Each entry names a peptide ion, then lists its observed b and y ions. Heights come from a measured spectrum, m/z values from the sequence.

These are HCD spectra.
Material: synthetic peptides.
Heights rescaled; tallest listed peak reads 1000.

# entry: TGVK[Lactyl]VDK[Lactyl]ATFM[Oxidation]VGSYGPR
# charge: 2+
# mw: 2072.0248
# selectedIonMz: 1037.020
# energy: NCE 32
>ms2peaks
175.119=260 [y1+]
258.145=73 [b3+]
272.172=172 [y2+]
329.193=621 [y3+]
458.261=140 [b4+]
492.257=393 [y4+]
515.245=8 [y9++]
557.329=50 [b5+]
579.289=269 [y5+]
596.316=84 [b10++]
601.287=42 [y11++]
636.310=1000 [y6+]
701.345=13 [y12++]
719.368=58 [b12++]
735.378=434 [y7+]
808.393=127 [y14++]
872.927=25 [b15++]
882.414=4 [y8+]
901.438=10 [b16++]
943.509=23 [b8+]
957.985=5 [y16++]
986.496=4 [y17++]
1029.482=346 [y9+]
1201.567=17 [y11+]
1401.683=26 [y12+]
1744.846=11 [b15+]

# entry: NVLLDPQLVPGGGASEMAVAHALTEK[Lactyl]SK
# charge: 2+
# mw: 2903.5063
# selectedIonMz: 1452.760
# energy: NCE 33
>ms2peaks
214.119=1000 [b2+]
327.203=918 [b3+]
434.261=135 [y3+]
440.287=135 [b4+]
555.314=169 [b5+]
563.304=99 [y4+]
664.351=185 [y5+]
777.435=128 [y6+]
780.425=141 [b7+]
848.472=401 [y7+]
893.509=325 [b8+]
956.975=188 [y19++]
985.531=418 [y8+]
992.578=206 [b9+]
1056.568=436 [y9+]
1155.637=177 [y10+]
1226.674=122 [y11+]
1357.714=97 [y12+]
1912.943=778 [y19+]

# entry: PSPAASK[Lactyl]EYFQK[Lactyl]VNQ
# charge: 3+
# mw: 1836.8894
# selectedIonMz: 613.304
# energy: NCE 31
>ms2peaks
147.076=970 [y1+]
185.092=346 [b2+]
261.119=1000 [y2+]
282.145=71 [b3+]
353.182=354 [b4+]
356.187=111 [b7++]
360.188=135 [y3+]
424.219=825 [b5+]
511.251=344 [b6+]
560.304=126 [y4+]
711.367=328 [b7+]
739.862=74 [b12++]
743.365=60 [y11++]
789.396=952 [b13++]
840.410=580 [b8+]
998.494=11 [y7+]
1003.473=154 [b9+]
1127.537=19 [y8+]
1150.542=71 [b10+]
1278.600=117 [b11+]

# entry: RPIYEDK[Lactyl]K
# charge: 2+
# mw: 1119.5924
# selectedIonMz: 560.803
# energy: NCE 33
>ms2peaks
147.113=327 [y1+]
254.161=21 [b2+]
347.229=718 [y2+]
367.245=30 [b3+]
462.256=50 [y3+]
530.309=25 [b4+]
659.351=83 [b5+]
754.362=39 [y5+]
774.378=1000 [b6+]
964.499=94 [y7+]
974.494=199 [b7+]

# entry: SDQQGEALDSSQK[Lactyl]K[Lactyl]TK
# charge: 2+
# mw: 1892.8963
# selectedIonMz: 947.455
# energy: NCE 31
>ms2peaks
147.113=403 [y1+]
203.066=409 [b2+]
248.160=450 [y2+]
331.125=755 [b3+]
448.277=569 [y3+]
459.183=415 [b4+]
516.205=237 [b5+]
645.247=160 [b6+]
648.393=310 [y4+]
689.857=24 [y11++]
716.285=184 [b7+]
776.451=133 [y5+]
782.397=29 [y13++]
829.369=104 [b8+]
846.426=36 [y14++]
863.483=361 [y6+]
944.396=23 [b9+]
950.515=827 [y7+]
1031.428=40 [b10+]
1065.542=1000 [y8+]
1178.626=726 [y9+]
1246.518=12 [b12+]
1249.663=922 [y10+]
1378.706=264 [y11+]
1435.728=583 [y12+]
1446.634=8 [b13+]
1563.786=12 [y13+]

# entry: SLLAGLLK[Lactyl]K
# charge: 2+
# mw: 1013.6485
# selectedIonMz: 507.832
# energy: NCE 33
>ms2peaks
147.113=181 [y1+]
201.123=1000 [b2+]
314.207=408 [b3+]
347.229=538 [y2+]
385.245=46 [b4+]
442.266=59 [b5+]
460.313=321 [y3+]
555.350=150 [b6+]
573.397=105 [y4+]
630.419=816 [y5+]
668.434=46 [b7+]
701.456=862 [y6+]
814.540=547 [y7+]

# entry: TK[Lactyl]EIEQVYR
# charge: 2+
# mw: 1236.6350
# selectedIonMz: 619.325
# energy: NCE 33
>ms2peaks
175.119=159 [y1+]
302.171=308 [b2+]
338.182=80 [y2+]
431.214=208 [b3+]
437.251=63 [y3+]
565.309=137 [y4+]
568.801=25 [y8++]
694.352=269 [y5+]
807.436=392 [y6+]
936.479=1000 [y7+]
1063.531=44 [b8+]
1136.595=51 [y8+]

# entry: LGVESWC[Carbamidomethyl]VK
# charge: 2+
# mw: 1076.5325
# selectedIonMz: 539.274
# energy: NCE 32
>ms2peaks
147.113=507 [y1+]
171.113=708 [b2+]
246.181=102 [y2+]
270.181=169 [b3+]
296.649=6 [y4++]
406.212=304 [y3+]
454.221=49 [y7++]
486.256=7 [b5+]
592.291=189 [y4+]
679.323=888 [y5+]
808.366=1000 [y6+]
907.434=397 [y7+]
964.456=961 [y8+]

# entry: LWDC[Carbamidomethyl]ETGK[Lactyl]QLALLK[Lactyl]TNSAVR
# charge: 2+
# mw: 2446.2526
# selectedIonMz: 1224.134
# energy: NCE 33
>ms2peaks
175.119=463 [y1+]
274.187=152 [y2+]
300.171=163 [b2+]
415.198=163 [b3+]
432.257=214 [y4+]
546.299=229 [y5+]
647.347=669 [y6+]
847.463=702 [y7+]
960.547=937 [y8+]
1073.631=681 [y9+]
1144.668=1000 [y10+]
1257.753=733 [y11+]
1385.811=558 [y12+]
1642.949=414 [y14+]

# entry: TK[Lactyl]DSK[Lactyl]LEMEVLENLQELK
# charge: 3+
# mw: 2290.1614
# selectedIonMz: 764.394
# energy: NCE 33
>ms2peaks
147.113=328 [y1+]
259.153=58 [y4++]
260.197=233 [y2+]
302.171=208 [b2+]
352.677=95 [b5++]
389.239=223 [y3+]
409.219=203 [b6++]
417.198=320 [b3+]
473.740=377 [b7++]
504.230=129 [b4+]
517.298=368 [y4+]
539.260=184 [b8++]
603.782=138 [b9++]
630.382=116 [y5+]
704.346=502 [b5+]
744.425=480 [y6+]
817.430=289 [b6+]
873.468=852 [y7+]
946.473=580 [b7+]
986.552=1000 [y8+]
1077.513=164 [b8+]
1085.620=424 [y9+]
1206.556=237 [b9+]
1214.663=280 [y10+]
1305.624=110 [b10+]